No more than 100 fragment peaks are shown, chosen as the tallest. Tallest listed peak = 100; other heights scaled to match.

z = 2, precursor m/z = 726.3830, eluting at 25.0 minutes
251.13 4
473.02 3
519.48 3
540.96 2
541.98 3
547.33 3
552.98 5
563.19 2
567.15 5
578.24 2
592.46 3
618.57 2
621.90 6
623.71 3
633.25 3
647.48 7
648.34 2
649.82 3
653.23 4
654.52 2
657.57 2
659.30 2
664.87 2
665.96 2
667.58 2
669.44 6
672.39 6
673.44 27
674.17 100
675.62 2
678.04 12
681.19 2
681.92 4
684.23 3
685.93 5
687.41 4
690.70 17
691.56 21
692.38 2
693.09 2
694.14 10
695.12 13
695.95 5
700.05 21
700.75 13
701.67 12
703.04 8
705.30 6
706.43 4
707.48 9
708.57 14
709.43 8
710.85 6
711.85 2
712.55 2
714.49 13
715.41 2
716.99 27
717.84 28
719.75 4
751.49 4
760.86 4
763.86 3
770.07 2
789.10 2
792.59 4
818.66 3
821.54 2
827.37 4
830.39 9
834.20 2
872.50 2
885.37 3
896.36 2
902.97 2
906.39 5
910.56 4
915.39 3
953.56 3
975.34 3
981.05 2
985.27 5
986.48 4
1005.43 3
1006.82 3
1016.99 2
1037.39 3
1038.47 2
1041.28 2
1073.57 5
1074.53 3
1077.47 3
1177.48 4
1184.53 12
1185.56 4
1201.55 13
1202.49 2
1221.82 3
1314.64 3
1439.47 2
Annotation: 830.39 is y8; 1201.55 is y12; 1314.64 is y13; 251.13 is b2; 1184.53 is y12-NH3; 915.39 is b9-H2O; 1185.56 is y12-NH3 M+1
Proposed sequence: HLQGADLVVTGEGR (99%)
Modified residues: none
Formula: C61H102N20O21
Calculated monoisotopic mass: 1450.7528 Da
Error: -1.0 ppm
Share of listed intensity explained: 7%
Backbone bonds with an ion: 3 of 13
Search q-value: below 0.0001
From protein: Glycerate kinase (B2M23_19700, A0AAC9QXK1)
Taxon: Eubacterium limosum
Residues the ladder does not order: Q3-D6, L7-R14

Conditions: The analysed material came from Eubacterium limosum. Experimental condition: strain: ATCC 8486; genome: CP019962.1; material: cells; treatment: gamma-butyrobetaine as growth substrate; dose: 50 mM; medium: defined anaerobic low salt medium. Proteolysis was carried out with trypsin. Analysis was carried out on Orbitrap Fusion. Expect fragment mass errors of up to 0.5 m/z.